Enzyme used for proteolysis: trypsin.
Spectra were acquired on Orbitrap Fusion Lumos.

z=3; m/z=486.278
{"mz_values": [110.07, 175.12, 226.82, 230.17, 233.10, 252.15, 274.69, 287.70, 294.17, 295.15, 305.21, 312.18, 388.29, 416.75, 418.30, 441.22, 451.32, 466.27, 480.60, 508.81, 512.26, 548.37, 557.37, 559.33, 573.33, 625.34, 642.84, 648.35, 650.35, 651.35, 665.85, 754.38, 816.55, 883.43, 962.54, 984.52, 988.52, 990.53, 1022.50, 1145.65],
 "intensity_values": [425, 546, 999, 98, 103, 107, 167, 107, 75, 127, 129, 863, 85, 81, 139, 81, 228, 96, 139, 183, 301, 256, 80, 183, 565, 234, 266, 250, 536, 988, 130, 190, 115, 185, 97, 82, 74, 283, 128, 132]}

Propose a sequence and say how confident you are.
(+304.21)-LREELAEHR (99%)

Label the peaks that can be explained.
175.12 y1 +R, 312.18 y2 +H, 441.22 y3 +E, 512.26 y4 +A, 625.34 y5 +L, 754.38 y6 +E, 883.43 y7 +E, 418.30 b1 +(+304.21)-L, 287.70 b2^2 +R, 416.75 b4^2 +EE, 508.81 b6^2 +LA, 1145.65 b7 +E, 573.33 b7^2, 294.17 y2-H2O, 295.15 y2-NH3, 1022.50 y8-NH3, 557.37 b2-NH3, 480.60 precursor-NH3^3, 110.07 H immonium, 305.21 cleaved tag